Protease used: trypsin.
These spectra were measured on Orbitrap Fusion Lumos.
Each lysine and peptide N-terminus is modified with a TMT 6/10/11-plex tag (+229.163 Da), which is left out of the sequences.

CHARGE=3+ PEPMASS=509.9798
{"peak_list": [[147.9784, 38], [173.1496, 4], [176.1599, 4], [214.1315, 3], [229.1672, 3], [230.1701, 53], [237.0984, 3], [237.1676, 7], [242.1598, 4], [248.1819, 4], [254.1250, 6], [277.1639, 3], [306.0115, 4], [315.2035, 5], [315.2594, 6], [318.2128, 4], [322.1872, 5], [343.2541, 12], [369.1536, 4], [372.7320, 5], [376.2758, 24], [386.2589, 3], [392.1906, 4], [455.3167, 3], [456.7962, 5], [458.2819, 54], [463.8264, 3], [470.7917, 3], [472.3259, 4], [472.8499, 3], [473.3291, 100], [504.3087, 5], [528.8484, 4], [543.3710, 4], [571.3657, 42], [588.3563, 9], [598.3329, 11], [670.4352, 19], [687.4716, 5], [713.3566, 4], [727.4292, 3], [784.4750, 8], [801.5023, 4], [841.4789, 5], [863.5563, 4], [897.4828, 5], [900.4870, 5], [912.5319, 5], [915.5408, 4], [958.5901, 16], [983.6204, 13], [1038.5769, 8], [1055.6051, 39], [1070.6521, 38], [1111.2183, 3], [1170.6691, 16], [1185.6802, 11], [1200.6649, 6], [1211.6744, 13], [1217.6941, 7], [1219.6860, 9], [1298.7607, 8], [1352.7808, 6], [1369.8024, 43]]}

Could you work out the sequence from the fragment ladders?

Precursor m/z 509.9798, charge 3+, neutral mass 1526.918 Da.

From the C-terminus, the y series, with water plus one proton (19.018) as its origin:
y1 376.2758: +357.2580 = K(+229.16)
y2 473.3291: +97.0533 = P
y3 588.3563: +115.0272 = D
y ion 1070.6521: +482.2958 = an unresolved gap
y ion 1185.6802: +115.0281 = D
Delta (MH+ - last y): 342.24 = L/I with the terminal +229.16

The b series goes from the N-terminus, and its starting value is a proton (1.007):
b1 343.2541: +342.2468 = L/I with the terminal +229.16
b2 458.2819: +115.0278 = D
b3 571.3657: +113.0838 = L/I
b4 670.4352: +99.0695 = V
b5 784.4750: +114.0398 = N
b7 1055.6051: +271.1301 = tentatively D + R, order unknown
Gap from the last b ion to MH+ - H2O: 454.31 = tentatively K(+229.16) + P, order unknown

Joining the ladders at b 784.4750 and y 588.3563: 156.10 = R

Matched to IDLVNRDPK, 1526.919 Da calc. The masses do not tell L from I, so that choice is not read from the ladders.

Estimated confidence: 99%
Ions assigned: 473.3291 y_2+; 458.2819 b_2+; 230.1701 cleaved tag; 571.3657 b_3+; 1055.6051 b_7+; 1070.6521 y_7+; 376.2758 y_1+; 670.4352 b_4+; 343.2541 b_1+; 1185.6802 y_8+; 588.3563 y_3+; 784.4750 b_5+; 1038.5769 b_7-NH3+; 237.1676 y_2++; 315.2594 a_1+; 504.3087 precursor-NH3+++; 841.4789 y_5-NH3+; 372.7320 y_4++; 543.3710 a_3+; 470.7917 b_6++; 727.4292 y_4-NH3+; 455.3167 y_2-H2O+